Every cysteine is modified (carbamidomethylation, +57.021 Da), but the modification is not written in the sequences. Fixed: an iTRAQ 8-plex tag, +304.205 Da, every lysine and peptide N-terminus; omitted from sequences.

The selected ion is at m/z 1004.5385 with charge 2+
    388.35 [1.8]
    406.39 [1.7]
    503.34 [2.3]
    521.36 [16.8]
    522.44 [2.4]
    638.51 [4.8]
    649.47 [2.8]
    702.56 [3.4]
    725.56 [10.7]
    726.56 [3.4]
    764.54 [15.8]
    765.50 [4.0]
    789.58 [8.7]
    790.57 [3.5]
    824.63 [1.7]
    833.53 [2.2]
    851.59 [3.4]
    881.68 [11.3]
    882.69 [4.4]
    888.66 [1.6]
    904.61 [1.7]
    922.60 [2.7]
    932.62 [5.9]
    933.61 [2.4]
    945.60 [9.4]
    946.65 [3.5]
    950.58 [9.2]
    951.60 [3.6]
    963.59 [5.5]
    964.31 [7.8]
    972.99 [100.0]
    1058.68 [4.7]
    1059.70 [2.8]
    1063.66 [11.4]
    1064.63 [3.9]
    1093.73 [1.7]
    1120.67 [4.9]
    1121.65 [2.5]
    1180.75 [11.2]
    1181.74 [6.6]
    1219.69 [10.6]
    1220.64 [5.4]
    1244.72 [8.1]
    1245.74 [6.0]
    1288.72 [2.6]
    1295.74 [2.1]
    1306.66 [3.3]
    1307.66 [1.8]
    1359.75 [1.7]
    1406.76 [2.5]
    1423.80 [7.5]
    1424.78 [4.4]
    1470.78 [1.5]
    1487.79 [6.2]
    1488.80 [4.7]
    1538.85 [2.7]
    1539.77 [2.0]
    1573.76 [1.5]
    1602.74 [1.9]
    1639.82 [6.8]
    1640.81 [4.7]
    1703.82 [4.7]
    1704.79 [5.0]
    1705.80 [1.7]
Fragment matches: 702.56 is y6, 789.58 is y7 +S, 945.60 is y9 +GV, 1058.68 is y10 +I, 1244.72 is y12 +SV, 1487.79 is y14 +QD, 406.39 is b1 +T, 521.36 is b2 +D, 649.47 is b3 +Q, 764.54 is b4 +D, 851.59 is b5 +S, 950.58 is b6 +V, 1063.66 is b7 +I, 1120.67 is b8 +G, 1219.69 is b9 +V, 1306.66 is b10 +S, 503.34 is b2-H2O, 833.53 is b5-H2O, 932.62 is b6-H2O, 1288.72 is b10-H2O, 922.60 is a6, 522.44 is b2 isotope, 765.50 is b4 isotope, 790.57 is y7 isotope, 946.65 is y9 isotope, 951.60 is b6 isotope, 1059.70 is y10 isotope, 1064.63 is b7 isotope, 1121.65 is b8 isotope, 1220.64 is b9 isotope, 1245.74 is y12 isotope, 1307.66 is b10 isotope, 1488.80 is y14 isotope
Ranking:
* TDQDSVIGVSPAVM[Oxidation]IR - 0.99
Source protein: MAP kinase-activating death domain protein (Madd, O08873)
Location: 1135-1150
Neutral mass: 2007.062 Da
Stretches of unproven order: P11-R16

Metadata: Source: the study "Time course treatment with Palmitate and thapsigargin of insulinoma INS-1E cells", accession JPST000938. Sample from Rattus rattus. Recorded for this sample: material: INS-1E insulinoma cells; strain: INS-1E. The protease here was trypsin. Instrument: LTQ Orbitrap Velos, CID. Fragment m/z values are accurate only to about 0.5.